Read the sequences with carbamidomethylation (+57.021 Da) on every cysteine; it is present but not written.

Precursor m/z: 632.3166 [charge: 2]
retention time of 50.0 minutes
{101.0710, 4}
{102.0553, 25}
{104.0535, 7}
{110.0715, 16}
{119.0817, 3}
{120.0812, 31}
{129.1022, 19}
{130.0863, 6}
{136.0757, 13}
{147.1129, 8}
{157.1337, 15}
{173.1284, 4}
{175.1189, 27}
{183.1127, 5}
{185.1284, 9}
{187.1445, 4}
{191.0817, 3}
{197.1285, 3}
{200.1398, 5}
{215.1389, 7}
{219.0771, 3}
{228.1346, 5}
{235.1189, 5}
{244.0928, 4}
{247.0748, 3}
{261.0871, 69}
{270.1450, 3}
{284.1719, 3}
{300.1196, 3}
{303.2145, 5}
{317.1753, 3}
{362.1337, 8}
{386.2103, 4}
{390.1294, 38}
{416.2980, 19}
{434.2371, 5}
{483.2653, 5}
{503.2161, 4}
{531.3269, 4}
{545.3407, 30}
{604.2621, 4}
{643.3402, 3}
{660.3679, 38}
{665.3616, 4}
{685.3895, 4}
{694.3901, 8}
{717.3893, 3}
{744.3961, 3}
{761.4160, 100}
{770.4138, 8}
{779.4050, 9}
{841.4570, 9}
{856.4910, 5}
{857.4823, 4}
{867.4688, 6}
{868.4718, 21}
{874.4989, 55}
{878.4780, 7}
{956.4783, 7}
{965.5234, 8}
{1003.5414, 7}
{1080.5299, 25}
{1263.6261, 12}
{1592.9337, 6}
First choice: YN[Ammonia-loss]ELTDELKR
Confidence in the match: leaning
Peak annotations: 175.1189 (y1); 303.2145 (y2); 416.2980 (y3); 545.3407 (y4); 660.3679 (y5); 761.4160 (y6); 874.4989 (y7); 1003.5414 (y8); 261.0871 (b2); 390.1294 (b3); 503.2161 (b4); 604.2621 (b5); 643.3402 (y5-NH3); 744.3961 (y6-NH3); 856.4910 (y7-H2O); 362.1337 (a3); 1263.6261 (parent); 187.1445 (internal LT-CO); 197.1285 (internal LT-H2O); 215.1389 (internal LT); 102.0553 (imm(E)); 136.0757 (imm(Y))

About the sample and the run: Conditions of this sample: organism: Treponema phagedenis; material: cell pellet. The peptides result from digestion with trypsin. Acquisition instrument: Q Exactive.